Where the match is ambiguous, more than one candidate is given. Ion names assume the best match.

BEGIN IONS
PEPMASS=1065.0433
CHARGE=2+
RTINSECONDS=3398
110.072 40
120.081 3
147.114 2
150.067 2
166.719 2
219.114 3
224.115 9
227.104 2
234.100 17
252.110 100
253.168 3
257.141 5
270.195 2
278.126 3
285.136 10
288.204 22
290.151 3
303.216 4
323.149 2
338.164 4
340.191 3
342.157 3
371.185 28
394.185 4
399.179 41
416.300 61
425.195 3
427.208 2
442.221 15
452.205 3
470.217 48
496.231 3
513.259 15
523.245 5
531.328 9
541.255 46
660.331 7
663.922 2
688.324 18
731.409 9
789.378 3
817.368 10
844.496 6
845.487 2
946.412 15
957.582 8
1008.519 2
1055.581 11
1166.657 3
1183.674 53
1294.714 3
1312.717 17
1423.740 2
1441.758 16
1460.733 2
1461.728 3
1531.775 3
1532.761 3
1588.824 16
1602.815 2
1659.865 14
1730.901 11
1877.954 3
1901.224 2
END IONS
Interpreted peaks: 110.072 is imm(H), 120.081 is imm(F), 147.114 is y1, 219.114 is int. FA, 224.115 is a3, 227.104 is int. EP, 234.100 is b3-H2O, 252.110 is b3, 257.141 is int. HF-CO, 270.195 is int. IR, 285.136 is int. HF, 290.151 is int. FAA, 303.216 is y2, 340.191 is int. PEL, 342.157 is int. GHF, 371.185 is a4, 399.179 is b4, 416.300 is y3, 427.208 is int. HFAA, 442.221 is a5, 452.205 is b5-H2O, 470.217 is b5, 513.259 is a6, 523.245 is b6-H2O, 531.328 is y4, 541.255 is b6, 660.331 is a7, 688.324 is b7, 731.409 is y6, 817.368 is b8, 844.496 is y7, 946.412 is b9, 957.582 is y8, 1166.657 is y10-NH3, 1183.674 is y10, 1294.714 is y11-H2O, 1312.717 is y11, 1423.740 is y12-H2O, 1441.758 is y12, 1588.824 is y13, 1659.865 is y14, 1730.901 is y15
Possible identities:
  GGHFAAFEEPELLAQ(+0.98)DIRK, 99%
Formula: C96H145N25O30
Calculated mass: 2128.0589 Da
Share of listed intensity explained: 89%
Source protein: Epoxide hydrolase 1 (EPHX1, P07099)
Location: 429-447
Precursor neutral mass: 2128.072 Da

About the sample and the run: Organism: Homo sapiens. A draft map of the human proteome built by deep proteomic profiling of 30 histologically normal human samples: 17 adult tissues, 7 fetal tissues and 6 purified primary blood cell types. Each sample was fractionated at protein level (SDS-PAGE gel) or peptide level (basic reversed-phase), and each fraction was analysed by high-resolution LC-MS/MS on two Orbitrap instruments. The sample: clinical group: histologically normal; time: adult; material: liver; extract: basic reversed-phase peptide fractionation; method: basic reversed-phase fractionation, LTQ Orbitrap Velos; fraction: 02. The proteins had been digested by trypsin. Precursor fragmentation: HCD.